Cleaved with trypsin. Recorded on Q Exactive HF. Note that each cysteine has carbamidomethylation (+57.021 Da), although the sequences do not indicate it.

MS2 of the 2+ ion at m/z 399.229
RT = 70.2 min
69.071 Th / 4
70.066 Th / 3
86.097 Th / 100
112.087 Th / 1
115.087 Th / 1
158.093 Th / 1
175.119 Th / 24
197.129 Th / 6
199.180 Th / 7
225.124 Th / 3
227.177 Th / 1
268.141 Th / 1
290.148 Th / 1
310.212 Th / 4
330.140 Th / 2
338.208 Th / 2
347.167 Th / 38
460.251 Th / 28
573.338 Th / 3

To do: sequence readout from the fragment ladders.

The precursor sits at m/z 399.229 with charge 2+, so the neutral mass is 796.443 Da.

Beginning at water plus a proton (19.018), read the y ions from the C-terminus:
y1 175.119: +156.101 = R
y2 290.148: +115.029 = D
y3 347.167: +57.019 = G
y4 460.251: +113.084 = L/I
y5 573.338: +113.087 = L/I
From the last y ion up to MH+: 224.11 = unidentified residues

Beginning at a proton (1.007), read the b ions from the N-terminus:
b? 225.124: +224.117 = unidentified residues
b? 338.208: +113.084 = L/I

Combined: {224.117}LLGDR. These steps give only the mass of each gap. L = Leu or Ile.

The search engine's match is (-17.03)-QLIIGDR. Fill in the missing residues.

- (-17.03)-QL: calculated 224.116, observed 224.117
Peptide mass: 796.444 Da (calculated).

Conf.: 99%
Assignments: imm. L/I at 86.10; imm. R-NH3 at 112.09; y1-NH3 at 158.09; y1 at 175.12; a2 at 197.13; int LI-CO at 199.18; b2 at 225.12; int LI at 227.18; y2 at 290.15; a3 at 310.21; y3-NH3 at 330.14; b3 at 338.21; y3 at 347.17; y4 at 460.25; y5 at 573.34